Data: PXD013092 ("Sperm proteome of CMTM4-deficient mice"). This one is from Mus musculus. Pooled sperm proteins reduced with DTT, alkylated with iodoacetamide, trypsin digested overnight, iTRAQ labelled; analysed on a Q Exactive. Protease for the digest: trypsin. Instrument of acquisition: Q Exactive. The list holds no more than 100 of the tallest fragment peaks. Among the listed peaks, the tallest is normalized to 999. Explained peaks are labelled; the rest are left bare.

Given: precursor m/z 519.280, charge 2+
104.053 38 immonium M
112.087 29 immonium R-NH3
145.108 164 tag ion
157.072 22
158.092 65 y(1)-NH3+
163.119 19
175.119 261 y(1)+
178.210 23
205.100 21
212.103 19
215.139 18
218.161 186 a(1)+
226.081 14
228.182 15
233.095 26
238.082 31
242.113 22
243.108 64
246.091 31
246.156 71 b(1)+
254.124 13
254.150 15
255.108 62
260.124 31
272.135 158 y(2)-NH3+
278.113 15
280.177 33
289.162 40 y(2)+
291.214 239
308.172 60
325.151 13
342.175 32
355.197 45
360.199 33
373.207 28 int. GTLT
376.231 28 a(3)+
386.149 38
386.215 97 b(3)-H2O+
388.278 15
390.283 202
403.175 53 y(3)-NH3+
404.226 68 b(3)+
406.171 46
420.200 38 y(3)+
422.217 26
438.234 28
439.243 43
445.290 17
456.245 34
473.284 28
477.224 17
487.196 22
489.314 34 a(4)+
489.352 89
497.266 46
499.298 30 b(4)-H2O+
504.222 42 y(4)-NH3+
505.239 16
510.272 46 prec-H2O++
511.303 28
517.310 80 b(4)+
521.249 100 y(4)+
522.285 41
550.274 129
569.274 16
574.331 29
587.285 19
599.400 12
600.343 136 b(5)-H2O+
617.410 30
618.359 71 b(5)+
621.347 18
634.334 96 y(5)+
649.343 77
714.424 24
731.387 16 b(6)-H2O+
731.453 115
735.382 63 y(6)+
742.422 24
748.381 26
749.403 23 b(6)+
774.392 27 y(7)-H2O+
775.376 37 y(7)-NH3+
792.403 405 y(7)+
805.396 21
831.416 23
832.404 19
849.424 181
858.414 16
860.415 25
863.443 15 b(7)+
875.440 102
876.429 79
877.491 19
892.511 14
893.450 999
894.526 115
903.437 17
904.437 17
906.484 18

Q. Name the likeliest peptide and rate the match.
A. [iTRAQ4plex]-TGTLTMNR, firm

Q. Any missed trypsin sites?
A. No.